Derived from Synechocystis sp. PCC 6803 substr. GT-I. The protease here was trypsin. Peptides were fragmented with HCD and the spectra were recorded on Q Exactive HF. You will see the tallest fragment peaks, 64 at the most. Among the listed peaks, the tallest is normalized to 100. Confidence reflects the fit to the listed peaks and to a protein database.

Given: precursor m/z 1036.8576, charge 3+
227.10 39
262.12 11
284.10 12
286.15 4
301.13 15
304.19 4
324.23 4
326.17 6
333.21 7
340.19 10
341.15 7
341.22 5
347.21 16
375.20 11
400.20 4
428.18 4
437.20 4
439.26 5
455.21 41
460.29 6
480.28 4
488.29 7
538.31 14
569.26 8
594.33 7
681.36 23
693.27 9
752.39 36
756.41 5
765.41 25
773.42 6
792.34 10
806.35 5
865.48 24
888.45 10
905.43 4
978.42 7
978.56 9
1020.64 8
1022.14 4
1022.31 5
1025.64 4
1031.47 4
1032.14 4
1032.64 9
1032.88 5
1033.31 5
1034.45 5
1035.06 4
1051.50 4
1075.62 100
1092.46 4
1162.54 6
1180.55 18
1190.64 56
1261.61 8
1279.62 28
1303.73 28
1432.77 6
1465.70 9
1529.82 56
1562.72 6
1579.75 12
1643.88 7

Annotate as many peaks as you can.
- 333.21: y3 +SVK
- 480.28: y4 +F
- 594.33: y5 +N
- 681.36: y6 +S
- 752.39: y7 +A
- 865.48: y8 +L
- 978.56: y9 +L
- 1075.62: y10 +P
- 538.31: y10++
- 1190.64: y11 +D
- 1303.73: y12 +I
- 1432.77: y13 +E
- 1529.82: y14 +P
- 765.41: y14++
- 1643.88: y15 +N
- 262.12: b3 +FGG
- 375.20: b4 +I
- 488.29: b5 +L
- 773.42: b8 +N(+0.98)GL
- 888.45: b9 +D
- 1051.50: b10 +Y
- 1180.55: b11 +E
- 1279.62: b12 +V
- 1465.70: b13 +W
- 1579.75: b14 +N
- 756.41: y14-H2O++
- 1162.54: b11-H2O
- 1261.61: b12-H2O
- 1562.72: b14-NH3
- 347.21: a4
- 460.29: a5
- 227.10: int(PE)
- 286.15: int(VW)
- 301.13: int(WN)
- 324.23: int(PLL)
- 326.17: int(IDP)
- 340.19: int(PEI)
- 341.15: int(NPE)
- 341.22: int(GGIL)
- 400.20: int(VWN)
- 439.26: int(IDPL)
- 455.21: int(PEID)

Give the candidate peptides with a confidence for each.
{"FGGILN(+0.98)GLDYEVWNPEIDPLLASNFSVK": "probable"}